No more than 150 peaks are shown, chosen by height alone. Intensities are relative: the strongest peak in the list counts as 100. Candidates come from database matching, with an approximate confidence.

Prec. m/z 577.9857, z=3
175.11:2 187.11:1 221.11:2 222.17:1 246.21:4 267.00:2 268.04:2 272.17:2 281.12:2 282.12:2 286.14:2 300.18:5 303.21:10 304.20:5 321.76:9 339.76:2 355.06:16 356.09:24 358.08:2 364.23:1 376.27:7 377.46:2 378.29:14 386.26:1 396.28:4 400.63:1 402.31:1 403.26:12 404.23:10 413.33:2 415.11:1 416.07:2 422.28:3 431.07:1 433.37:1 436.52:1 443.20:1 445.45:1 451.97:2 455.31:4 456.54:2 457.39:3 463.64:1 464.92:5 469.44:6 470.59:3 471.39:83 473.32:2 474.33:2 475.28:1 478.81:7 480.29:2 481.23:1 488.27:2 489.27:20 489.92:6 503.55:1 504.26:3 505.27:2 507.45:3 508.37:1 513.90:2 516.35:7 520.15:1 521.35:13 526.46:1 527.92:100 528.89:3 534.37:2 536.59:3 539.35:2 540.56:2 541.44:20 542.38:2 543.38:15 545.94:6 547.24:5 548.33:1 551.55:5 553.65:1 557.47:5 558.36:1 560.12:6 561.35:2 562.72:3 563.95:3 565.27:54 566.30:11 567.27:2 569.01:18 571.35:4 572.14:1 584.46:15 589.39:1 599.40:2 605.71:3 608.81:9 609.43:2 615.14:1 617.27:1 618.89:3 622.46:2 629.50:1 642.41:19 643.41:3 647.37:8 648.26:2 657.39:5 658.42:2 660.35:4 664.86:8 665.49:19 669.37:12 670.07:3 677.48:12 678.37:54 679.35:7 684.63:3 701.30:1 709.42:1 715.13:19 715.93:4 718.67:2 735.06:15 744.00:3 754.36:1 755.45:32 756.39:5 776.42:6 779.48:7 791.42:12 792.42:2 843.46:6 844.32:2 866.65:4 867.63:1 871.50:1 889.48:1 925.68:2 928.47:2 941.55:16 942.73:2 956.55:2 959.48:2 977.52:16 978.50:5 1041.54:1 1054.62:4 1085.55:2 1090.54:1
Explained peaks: none
Putative peptide: no confident match

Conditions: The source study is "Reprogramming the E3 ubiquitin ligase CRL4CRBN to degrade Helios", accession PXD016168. Sample: Homo sapiens. Digestion protease: trypsin. Setup: Orbitrap Fusion Lumos, CID. The fragment scans are low resolution (about ±0.5 m/z).